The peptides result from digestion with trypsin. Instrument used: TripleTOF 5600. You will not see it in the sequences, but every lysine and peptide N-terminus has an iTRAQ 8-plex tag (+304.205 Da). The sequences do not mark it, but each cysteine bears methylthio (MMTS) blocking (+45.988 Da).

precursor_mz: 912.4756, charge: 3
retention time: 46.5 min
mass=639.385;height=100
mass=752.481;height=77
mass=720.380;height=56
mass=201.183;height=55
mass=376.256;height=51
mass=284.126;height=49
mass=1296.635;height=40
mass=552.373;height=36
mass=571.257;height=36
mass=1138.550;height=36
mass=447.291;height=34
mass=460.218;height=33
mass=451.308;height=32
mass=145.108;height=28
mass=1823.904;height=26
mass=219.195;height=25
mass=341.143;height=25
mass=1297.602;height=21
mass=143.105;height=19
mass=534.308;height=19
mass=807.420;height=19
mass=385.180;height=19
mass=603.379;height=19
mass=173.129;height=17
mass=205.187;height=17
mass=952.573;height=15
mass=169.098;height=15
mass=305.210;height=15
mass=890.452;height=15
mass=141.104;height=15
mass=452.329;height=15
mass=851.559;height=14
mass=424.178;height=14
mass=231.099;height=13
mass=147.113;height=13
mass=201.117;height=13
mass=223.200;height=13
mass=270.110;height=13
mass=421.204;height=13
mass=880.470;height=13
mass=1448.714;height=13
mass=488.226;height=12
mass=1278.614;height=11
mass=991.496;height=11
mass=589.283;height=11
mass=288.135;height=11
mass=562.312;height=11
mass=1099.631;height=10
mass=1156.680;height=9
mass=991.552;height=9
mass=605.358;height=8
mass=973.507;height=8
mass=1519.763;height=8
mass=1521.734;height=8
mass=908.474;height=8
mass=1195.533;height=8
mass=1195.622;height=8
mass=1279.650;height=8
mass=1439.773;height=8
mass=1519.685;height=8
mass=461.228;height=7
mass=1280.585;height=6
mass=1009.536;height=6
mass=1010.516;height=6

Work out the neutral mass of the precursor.
Subtract 1.00728 from the m/z and multiply the result by 3: 2734.405 Da.

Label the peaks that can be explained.
141.104 (PA-CO internal), 169.098 (PA internal), 231.099 (TE internal), 284.126 (PAD internal), 376.256 (b1), 447.291 (b2), 552.373 (y2), 605.358 (b4), 639.385 (y3), 720.380 (b5), 752.481 (y4), 807.420 (b6), 851.559 (y5), 880.470 (a7), 890.452 (b7-H2O), 908.474 (b7), 991.496 (b8-H2O), 1009.536 (b8), 1138.550 (b9), 1156.680 (y8), 1278.614 (b11-H2O), 1296.635 (b11)

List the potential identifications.
1. AASADSTTEGTPADGFTVLSTK, 99%